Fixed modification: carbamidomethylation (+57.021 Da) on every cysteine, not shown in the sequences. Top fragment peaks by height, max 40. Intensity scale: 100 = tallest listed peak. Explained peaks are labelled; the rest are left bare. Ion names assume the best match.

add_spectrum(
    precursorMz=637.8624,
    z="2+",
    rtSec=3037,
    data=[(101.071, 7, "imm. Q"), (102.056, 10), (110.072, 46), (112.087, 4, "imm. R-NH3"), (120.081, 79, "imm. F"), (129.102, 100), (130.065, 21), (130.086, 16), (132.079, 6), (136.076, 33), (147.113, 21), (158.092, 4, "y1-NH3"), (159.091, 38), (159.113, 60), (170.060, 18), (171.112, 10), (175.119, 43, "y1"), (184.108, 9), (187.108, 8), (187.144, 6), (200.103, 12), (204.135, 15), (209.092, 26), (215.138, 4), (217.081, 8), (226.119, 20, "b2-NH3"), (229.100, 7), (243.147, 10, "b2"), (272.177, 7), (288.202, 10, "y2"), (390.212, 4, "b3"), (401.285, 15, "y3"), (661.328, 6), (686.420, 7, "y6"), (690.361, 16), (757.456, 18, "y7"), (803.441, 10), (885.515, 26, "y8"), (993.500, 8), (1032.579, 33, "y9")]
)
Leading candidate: NKFQAAVDILR 0.98
Chemical formula: C57H95N17O16
Monoisotopic mass: 1273.7143 Da
Precursor error: -3.2 ppm
Backbone bonds with an ion: 7 of 10
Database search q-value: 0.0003
Precursor neutral mass: 1273.710 Da
Residues whose order the peaks leave open: N1-K2, A6-D8

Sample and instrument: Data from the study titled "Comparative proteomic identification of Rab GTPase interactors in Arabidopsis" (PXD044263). organism=Arabidopsis thaliana. Recorded for this sample: strain: Col-0; material: roots; treatment: naphthyl acetic acid; dose: 5 µM; time: 3 days after treatment (17 days growth); medium: 0.3x Murashige and Skoog, 1% sucrose, liquid; extract: anti-GFP co-immunoprecipitation of crosslinked microsomes. The proteins underwent trypsin digestion. Note that the instrument was Q Exactive.